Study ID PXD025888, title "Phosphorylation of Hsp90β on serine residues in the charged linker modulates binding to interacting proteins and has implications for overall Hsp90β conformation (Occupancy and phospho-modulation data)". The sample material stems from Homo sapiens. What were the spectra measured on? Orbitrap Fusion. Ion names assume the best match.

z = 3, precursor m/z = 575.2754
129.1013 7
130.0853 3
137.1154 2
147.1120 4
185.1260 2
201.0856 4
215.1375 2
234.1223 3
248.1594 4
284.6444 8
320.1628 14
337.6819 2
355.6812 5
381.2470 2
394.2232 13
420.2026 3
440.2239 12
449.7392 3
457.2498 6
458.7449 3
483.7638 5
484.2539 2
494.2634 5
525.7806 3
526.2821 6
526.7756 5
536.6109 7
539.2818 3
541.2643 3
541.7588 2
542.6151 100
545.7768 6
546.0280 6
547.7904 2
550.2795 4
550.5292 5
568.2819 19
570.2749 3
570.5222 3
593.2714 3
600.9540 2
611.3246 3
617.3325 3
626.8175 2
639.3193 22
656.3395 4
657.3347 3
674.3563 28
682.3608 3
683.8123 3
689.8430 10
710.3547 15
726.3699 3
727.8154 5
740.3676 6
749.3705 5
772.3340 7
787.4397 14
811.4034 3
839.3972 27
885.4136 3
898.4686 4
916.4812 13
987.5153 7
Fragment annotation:
y1-18	129.1013
y1-17	130.0853
y1	147.1120
int. AE	201.0856
y2	248.1594
b5^2+	284.6444
b6^2+	320.1628
y7-98^2+	337.6819
b7^2+	355.6812
y8-98^2+	394.2232
b8^2+	420.2026
b4	440.2239
y9-98^2+	458.7449
y10-98^2+	494.2634
parent-98^3+	542.6151
b5	568.2819
a6	611.3246
y6-98	617.3325
b12^2+	626.8175
b6	639.3193
y7-98	674.3563
a7	682.3608
b14-98^2+	689.8430
b7	710.3547
b15-98^2+	740.3676
y7	772.3340
y8-98	787.4397
a8	811.4034
b8	839.3972
y8	885.4136
y9-98	916.4812
y10-98	987.5153
Suggested sequence: RAPDQAAEIGSRGS(ph)TK, probability 0.70; else RAPDQAAEIGS(ph)RGSTK, probability 0.25
Same sequence; the site is what is uncertain.
Protein's organism: Homo sapiens | Measured neutral mass: 1722.804 Da